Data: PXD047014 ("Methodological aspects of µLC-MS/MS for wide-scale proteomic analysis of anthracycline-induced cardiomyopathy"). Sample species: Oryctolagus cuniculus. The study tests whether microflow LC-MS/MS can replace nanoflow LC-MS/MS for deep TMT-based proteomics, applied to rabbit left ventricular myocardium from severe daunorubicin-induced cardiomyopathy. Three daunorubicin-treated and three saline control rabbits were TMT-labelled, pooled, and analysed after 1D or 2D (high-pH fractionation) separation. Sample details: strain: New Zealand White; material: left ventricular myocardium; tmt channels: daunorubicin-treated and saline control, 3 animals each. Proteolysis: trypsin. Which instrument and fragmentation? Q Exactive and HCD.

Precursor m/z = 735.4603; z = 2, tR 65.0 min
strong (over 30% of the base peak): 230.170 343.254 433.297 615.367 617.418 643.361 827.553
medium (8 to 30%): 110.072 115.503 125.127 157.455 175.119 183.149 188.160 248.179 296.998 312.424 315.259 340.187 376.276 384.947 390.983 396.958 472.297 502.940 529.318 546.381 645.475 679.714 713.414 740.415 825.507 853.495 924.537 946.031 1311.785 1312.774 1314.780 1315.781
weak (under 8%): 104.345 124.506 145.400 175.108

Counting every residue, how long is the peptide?
Residue count: 10.

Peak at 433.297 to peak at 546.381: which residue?
The gap equals 113.084 and corresponds to leucine or isoleucine (L/I), which has a residue mass of 113.084.

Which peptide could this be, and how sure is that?
(tmt)-LEGNPIALGK(tmt) - 99%

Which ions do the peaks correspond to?
230.170: intact tag
643.361: b4
827.553: y6
615.367: a4
617.418: y4
433.297: y2
343.254: b1
472.297: b2
853.495: b6
315.259: a1
546.381: y3
376.276: y1
924.537: b7
529.318: b3
825.507: a6
740.415: b5

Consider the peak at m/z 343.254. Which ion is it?
m/z 343.254 is labelled b1, which refers to the first residue (L), charge 1+.

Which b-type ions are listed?
b1, b2, b3, b4, b5, b6 and b7.